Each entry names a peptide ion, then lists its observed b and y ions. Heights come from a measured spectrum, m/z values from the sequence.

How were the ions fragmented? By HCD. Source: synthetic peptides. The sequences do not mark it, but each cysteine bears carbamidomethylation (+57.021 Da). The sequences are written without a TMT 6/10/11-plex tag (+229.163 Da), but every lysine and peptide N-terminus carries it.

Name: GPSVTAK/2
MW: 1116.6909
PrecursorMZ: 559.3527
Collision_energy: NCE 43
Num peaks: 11
287.192 759 b1
376.276 729 y1
447.313 599 y2
471.276 450 b3
548.361 999 y3
570.345 529 b4
647.429 220 y4
671.393 380 b5
734.461 230 y5
742.430 230 b6
831.514 400 y6

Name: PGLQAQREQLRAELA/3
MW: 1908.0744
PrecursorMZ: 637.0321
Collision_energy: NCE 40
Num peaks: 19
203.139 266 y2
384.244 666 b2
490.796 200 b7++
497.328 999 b3
555.317 133 b8++
559.320 266 y5
607.336 133 y10++
619.346 533 b9++
625.387 799 b4
642.855 67 y11++
672.404 200 y6
675.888 333 b10++
696.424 333 b5
706.884 133 y12++
763.426 133 y13++
791.937 133 y14++
800.462 266 y7
824.483 200 b6
929.505 400 y8

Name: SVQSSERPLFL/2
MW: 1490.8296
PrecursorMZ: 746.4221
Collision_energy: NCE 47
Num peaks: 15
132.102 50 y1
279.170 280 y2
317.202 999 b1
416.271 589 b2
489.307 80 y4
502.272 50 b7++
544.329 679 b3
631.361 360 b4
645.408 120 y5
718.393 170 b5
847.436 170 b6
861.483 20 y7
948.515 30 y8
1076.573 20 y9
1175.642 30 y10

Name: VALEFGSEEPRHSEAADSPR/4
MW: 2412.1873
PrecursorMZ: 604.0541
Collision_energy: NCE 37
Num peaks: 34
175.119 100 y1
272.172 70 y2
329.239 170 b1
359.204 629 y3
400.276 679 b2
408.202 20 y11+++
474.231 100 y4
485.223 20 y9++
494.231 10 y13+++
513.360 709 b3
523.241 30 y14+++
542.249 30 y15+++
545.268 110 y5
556.956 10 b13+++
563.273 20 y10++
591.271 30 y16+++
599.970 20 b14+++
611.800 619 y11++
616.305 170 y6
642.402 999 b4
676.321 110 y12++
722.885 30 b11++
740.842 140 y13++
745.348 30 y7
784.358 190 y14++
789.471 60 b5
791.415 10 b12++
812.869 490 y15++
832.380 40 y8
846.492 60 b6
886.403 150 y16++
933.524 10 b7
950.925 20 y17++
969.438 40 y9

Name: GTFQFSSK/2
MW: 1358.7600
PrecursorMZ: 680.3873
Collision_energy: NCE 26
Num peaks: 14
287.192 330 b1
376.276 440 y1
388.239 609 b2
463.308 490 y2
535.308 470 b3
550.340 879 y3
663.366 999 b4
697.408 929 y4
810.435 599 b5
825.467 539 y5
897.467 360 b6
972.535 539 y6
984.499 240 b7
1073.583 250 y7

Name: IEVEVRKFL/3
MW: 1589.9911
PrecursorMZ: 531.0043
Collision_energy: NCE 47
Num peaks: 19
132.102 30 y1
279.170 40 y2
343.254 370 b1
396.768 10 y4++
446.303 330 y5++
472.297 999 b2
478.292 70 b6++
510.824 10 y6++
560.358 50 y7++
571.365 420 b3
624.879 70 y8++
636.428 150 y3
700.408 370 b4
799.476 60 b5
891.598 10 y5
955.577 30 b6
1020.640 20 y6
1119.709 10 y7
1248.751 20 y8

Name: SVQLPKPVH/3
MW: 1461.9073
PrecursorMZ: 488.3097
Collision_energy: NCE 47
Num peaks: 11
156.077 999 y1
255.145 80 y2
317.202 390 b1
352.198 70 y3
416.271 509 b2
544.329 619 b3
556.366 80 b6++
657.413 140 b4
709.456 20 y4
754.466 20 b5
806.509 10 y5